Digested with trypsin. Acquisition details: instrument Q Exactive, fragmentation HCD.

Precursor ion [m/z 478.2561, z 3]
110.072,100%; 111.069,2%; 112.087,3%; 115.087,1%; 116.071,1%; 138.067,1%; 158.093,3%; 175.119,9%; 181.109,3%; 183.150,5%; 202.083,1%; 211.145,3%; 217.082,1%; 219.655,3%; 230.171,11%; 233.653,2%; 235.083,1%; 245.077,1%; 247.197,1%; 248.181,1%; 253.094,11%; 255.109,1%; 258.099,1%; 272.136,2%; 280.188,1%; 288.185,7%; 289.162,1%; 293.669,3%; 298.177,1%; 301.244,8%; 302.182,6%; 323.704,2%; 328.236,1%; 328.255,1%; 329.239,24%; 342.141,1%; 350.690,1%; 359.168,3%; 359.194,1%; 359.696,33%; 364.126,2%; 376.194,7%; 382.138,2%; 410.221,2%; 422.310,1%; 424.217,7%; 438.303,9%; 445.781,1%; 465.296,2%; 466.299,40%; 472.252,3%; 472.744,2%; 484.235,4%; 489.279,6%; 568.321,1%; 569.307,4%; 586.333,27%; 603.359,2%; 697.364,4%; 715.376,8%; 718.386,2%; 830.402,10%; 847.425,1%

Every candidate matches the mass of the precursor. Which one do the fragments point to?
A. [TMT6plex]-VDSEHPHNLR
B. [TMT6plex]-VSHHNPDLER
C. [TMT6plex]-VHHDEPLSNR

[TMT6plex]-VHHDEPLSNR, option C. Matches among the b and y ions: 2 for A, 2 for B and 19 for C.

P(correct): 0.99
Peak labels:
175.119 → y1
289.162 → y2
376.194 → y3
489.279 → y4
586.333 → y5
293.669 → y5^2+
715.376 → y6
830.402 → y7
484.235 → y8^2+
329.239 → b1
466.299 → b2
233.653 → b2^2+
603.359 → b3
302.182 → b3^2+
718.386 → b4
359.696 → b4^2+
847.425 → b5
424.217 → b5^2+
472.744 → b6^2+
158.093 → y1-NH3
272.136 → y2-NH3
359.168 → y3-NH3
568.321 → y5-H2O
569.307 → y5-NH3
697.364 → y6-H2O
350.690 → b4-H2O^2+
301.244 → a1
438.303 → a2
472.252 → parent-H2O^3+
183.150 → int PL-CO
202.083 → int SN
211.145 → int PL
217.082 → int DE-CO
245.077 → int DE
253.094 → int HD
298.177 → int PLS
364.126 → int HDE-H2O
382.138 → int HDE
110.072 → imm(H)
112.087 → imm(R-NH3)
230.171 → tag ion